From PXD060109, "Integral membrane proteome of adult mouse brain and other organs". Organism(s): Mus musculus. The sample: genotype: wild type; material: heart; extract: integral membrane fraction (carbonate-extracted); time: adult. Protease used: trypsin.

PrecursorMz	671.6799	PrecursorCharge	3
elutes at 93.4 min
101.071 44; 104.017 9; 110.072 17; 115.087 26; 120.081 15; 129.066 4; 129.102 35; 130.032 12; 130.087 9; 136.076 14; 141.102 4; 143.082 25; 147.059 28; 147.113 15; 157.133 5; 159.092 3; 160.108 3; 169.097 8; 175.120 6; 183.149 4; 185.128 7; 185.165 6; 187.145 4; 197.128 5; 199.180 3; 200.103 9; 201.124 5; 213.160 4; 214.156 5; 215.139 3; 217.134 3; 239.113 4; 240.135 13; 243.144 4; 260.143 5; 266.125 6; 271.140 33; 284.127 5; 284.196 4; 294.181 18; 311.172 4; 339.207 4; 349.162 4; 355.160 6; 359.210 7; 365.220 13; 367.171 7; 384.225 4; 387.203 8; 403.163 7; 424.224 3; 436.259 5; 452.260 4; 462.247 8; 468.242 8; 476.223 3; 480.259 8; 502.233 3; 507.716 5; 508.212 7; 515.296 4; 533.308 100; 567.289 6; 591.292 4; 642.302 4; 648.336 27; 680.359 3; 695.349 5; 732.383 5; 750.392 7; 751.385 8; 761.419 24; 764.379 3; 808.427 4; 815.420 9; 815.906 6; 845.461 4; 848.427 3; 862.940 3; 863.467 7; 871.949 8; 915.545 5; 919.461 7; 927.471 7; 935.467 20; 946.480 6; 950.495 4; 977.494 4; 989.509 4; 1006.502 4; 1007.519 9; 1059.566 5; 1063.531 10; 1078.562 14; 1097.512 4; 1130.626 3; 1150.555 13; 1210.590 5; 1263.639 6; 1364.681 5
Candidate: AAQIGAHTLSGAC(pam)LDPAAFK
Chance of being right: 0.75
Neutral mass: 2012.018 Da
Assignments:
* 147.113 = y1
* 294.181 = y2
* 365.220 = y3
* 436.259 = y4
* 533.308 = y5
* 648.336 = y6
* 761.419 = y7
* 935.467 = y8
* 1006.502 = y9
* 1063.531 = y10
* 1150.555 = y11
* 1263.639 = y12
* 1364.681 = y13
* 871.949 = y17(2+)
* 143.082 = b2
* 271.140 = b3
* 384.225 = b4
* 750.392 = b8
* 863.467 = b9
* 1007.519 = b11
* 1078.562 = b12
* 129.102 = y1-H2O
* 130.087 = y1-NH3
* 862.940 = y17-H2O(2+)
* 927.471 = y18-NH3(2+)
* 424.224 = b5-NH3
* 732.383 = b8-H2O
* 845.461 = b9-H2O
* 989.509 = b11-H2O
* 815.906 = b17-H2O(2+)
* 115.087 = a2
* 243.144 = a3
* 129.066 = int GA
* 141.102 = int PA-CO
* 169.097 = int PA
* 187.145 = int TL-CO
* 197.128 = int TL-H2O
* 200.103 = int AQ
* 201.124 = int LS
* 215.139 = int TL
* 239.113 = int HT
* 240.135 = int PAA
* 266.125 = int GAH
* 355.160 = int DPAA
* 367.171 = int GAHT
* 387.203 = int PAAF
* 403.163 = int C(pam)LD
* 101.071 = Q immonium
* 110.072 = H immonium
* 120.081 = F immonium